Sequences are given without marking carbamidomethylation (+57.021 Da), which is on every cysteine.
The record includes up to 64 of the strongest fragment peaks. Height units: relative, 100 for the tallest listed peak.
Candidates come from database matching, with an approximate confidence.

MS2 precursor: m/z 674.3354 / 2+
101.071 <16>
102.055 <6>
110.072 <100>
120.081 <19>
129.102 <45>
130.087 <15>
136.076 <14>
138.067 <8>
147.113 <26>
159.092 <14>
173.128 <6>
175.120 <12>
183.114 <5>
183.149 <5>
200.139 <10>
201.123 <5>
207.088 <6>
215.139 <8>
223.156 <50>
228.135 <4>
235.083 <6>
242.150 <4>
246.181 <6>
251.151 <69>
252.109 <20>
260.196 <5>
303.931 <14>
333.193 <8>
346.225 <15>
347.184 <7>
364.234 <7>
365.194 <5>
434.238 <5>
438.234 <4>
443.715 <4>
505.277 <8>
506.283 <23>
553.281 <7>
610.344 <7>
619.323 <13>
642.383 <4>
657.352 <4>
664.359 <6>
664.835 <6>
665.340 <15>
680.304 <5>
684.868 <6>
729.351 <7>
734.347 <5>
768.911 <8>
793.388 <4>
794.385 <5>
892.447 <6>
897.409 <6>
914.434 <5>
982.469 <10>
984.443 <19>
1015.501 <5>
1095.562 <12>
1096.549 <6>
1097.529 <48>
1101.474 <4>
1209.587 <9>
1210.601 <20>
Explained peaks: 110.072 (imm(H)) | 251.151 (b(2)) | 223.156 (a(2)) | 1097.529 (y(9)) | 129.102 (y(1)-18) | 147.113 (y(1)) | 1210.601 (y(10)) | 984.443 (y(8)) | 101.071 (imm(Q)) | 346.225 (b(3)-18) | 130.087 (y(1)-17) | 665.340 (precursor-18^2) | 159.092 (imm(W)) | 136.076 (imm(Y)) | 619.323 (y(5)) | 333.193 (y(2)) | 729.351 (b(6)) | 364.234 (b(3)) | 173.128 (int. LS-28) | 897.409 (y(7)) | 434.238 (y(3)) | 183.114 (int. LS-18) | 201.123 (int. LS) | 734.347 (y(6)) | 914.434 (b(8))
Peptide matches:
1. HLLSYDGQTWK (90%)
PTMs: none
Molecular formula: C62H90N16O18
Bonds covered: 9 of 10
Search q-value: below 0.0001
From protein: Z-DNA-binding protein 1 (Zbp1, Q9QY24)
Precursor neutral mass: 1346.656 Da
Residues whose order the peaks leave open: G7-Q8

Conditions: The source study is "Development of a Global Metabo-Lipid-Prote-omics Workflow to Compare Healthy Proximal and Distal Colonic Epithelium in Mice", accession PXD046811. Derived from Mus musculus. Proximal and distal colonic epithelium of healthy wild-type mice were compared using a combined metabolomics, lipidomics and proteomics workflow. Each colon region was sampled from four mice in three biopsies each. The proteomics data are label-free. Recorded for this sample: genotype: wild type; health: healthy. Digest: trypsin. Measured on Q Exactive HF-X (HCD).